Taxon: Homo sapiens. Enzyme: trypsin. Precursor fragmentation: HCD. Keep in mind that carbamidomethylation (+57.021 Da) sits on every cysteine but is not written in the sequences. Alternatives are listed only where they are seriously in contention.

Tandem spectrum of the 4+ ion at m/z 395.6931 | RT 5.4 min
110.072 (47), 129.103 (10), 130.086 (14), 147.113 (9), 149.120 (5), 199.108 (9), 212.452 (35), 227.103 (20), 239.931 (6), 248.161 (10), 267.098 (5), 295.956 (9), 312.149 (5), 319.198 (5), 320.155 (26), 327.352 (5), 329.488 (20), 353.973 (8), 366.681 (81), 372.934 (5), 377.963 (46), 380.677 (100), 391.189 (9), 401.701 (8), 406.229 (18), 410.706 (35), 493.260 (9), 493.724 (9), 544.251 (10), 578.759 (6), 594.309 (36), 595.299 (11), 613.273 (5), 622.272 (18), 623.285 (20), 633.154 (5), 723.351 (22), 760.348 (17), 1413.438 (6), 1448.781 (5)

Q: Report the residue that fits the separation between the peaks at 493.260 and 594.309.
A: Gap 101.049: threonine (T), residue mass 101.048.

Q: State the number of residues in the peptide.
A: It has 14 residues.

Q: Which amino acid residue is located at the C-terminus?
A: Lysine, i.e. K.

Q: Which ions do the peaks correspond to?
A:
* 147.11 = y1
* 248.16 = y2
* 319.20 = y3
* 406.23 = y4
* 493.26 = y5
* 594.31 = y6
* 723.35 = y7
* 410.71 = y8(2+)
* 623.29 = b5
* 312.15 = b5(2+)
* 760.35 = b6
* 380.68 = b6(2+)
* 493.72 = b8(2+)
* 329.49 = b8(3+)
* 544.25 = b9(2+)
* 129.10 = y1-H2O
* 130.09 = y1-NH3
* 401.70 = y8-H2O(2+)
* 578.76 = b10-H2O(2+)
* 622.27 = b11-H2O(2+)
* 391.19 = precursor-H2O(4+)
* 199.11 = internal-PE-CO
* 227.10 = internal-PE
* 110.07 = imm(H)

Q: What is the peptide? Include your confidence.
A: HAEREHPETSSATK
Assignment confidence: high